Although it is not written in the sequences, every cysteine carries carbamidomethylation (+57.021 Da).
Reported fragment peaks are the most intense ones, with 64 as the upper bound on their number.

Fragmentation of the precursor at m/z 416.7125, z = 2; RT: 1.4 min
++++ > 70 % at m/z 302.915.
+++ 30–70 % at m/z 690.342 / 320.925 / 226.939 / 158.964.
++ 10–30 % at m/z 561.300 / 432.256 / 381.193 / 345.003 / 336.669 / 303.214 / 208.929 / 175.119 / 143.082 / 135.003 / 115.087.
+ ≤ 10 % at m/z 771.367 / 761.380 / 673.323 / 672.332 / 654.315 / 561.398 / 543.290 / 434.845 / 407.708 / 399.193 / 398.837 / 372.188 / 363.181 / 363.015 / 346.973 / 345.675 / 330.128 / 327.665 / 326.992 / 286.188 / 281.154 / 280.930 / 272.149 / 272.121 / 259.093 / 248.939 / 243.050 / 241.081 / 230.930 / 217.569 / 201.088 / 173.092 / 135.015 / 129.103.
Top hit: AAEEEKR - 99%
Calculated mass: 831.4086 Da
Mass error: +2.2 ppm
Explained intensity: 38%
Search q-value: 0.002
Measured neutral mass: 831.410 Da
Identified fragments:
y1+	175.119
y2+	303.214
y3+	432.256
y4+	561.300
y4++	281.154
y5+	690.342
y5++	345.675
y6+	761.380
y6++	381.193
b2+	143.082
b3+	272.121
y2-NH3+	286.188
y4-H2O+	543.290
y4-H2O++	272.149
y5-H2O+	672.332
y5-NH3+	673.323
y5-H2O++	336.669
y6-H2O++	372.188
a2+	115.087
prec-H2O++	407.708
internal-AEE	330.128

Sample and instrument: Organism of origin: Homo sapiens. The peptides come from proteins digested with trypsin. Setup: Q Exactive, HCD.